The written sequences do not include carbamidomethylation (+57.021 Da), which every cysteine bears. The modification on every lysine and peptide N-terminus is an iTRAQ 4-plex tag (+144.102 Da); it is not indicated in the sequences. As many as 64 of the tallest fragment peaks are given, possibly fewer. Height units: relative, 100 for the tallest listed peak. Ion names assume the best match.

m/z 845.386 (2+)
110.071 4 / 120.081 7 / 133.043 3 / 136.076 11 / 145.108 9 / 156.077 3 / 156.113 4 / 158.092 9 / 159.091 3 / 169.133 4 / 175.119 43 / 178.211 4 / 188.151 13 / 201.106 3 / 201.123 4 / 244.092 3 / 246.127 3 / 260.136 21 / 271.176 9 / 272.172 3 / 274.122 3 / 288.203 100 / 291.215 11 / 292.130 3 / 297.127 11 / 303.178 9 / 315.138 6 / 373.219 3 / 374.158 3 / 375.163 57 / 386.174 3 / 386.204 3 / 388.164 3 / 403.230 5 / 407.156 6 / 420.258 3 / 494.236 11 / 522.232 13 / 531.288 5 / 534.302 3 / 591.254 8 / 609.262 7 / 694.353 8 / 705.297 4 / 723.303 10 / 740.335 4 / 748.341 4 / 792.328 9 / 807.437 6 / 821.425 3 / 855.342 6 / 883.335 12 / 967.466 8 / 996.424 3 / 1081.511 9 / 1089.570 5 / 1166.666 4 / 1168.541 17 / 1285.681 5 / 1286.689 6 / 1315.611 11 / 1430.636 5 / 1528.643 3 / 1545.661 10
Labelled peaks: 288.203: y2; 375.163: b2; 175.119: y1; 260.136: b1; 1168.541: y9; 522.232: b3; 883.335: b6; 136.076: imm(Y); 1315.611: y10; 494.236: a3; 723.303: b5; 158.092: y1-NH3; 145.108: tag ion; 271.176: y2-NH3; 1081.511: y8; 694.353: y5; 967.466: y7; 591.254: b4-H2O; 120.081: imm(F); 609.262: b4; 855.342: a6; 807.437: y6; 407.156: int YQD; 531.288: y4; 1430.636: y11; 403.230: y3; 705.297: b5-H2O; 246.127: int CL-CO; 292.130: int YQ; 996.424: b7; 388.164: int NCL; 133.043: imm(C(cam)); 386.204: y3-NH3; 274.122: int CL; 244.092: int QD
Candidate: DDFSNCLYQDLR
Reliability: 99%
Chemical formula: C69[13C]3H108N19[15N]O25S | Calculated mass: 1688.7586 Da | Protein's organism: Mus musculus

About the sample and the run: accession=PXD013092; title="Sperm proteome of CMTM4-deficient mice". The sample was obtained from Mus musculus. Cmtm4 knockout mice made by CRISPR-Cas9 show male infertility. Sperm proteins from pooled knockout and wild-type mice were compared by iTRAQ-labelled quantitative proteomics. The sample: material: sperm; itraq mix: Cmtm4 knockout and wild type. Cleavage enzyme: trypsin. The mass spectrometer was Q Exactive.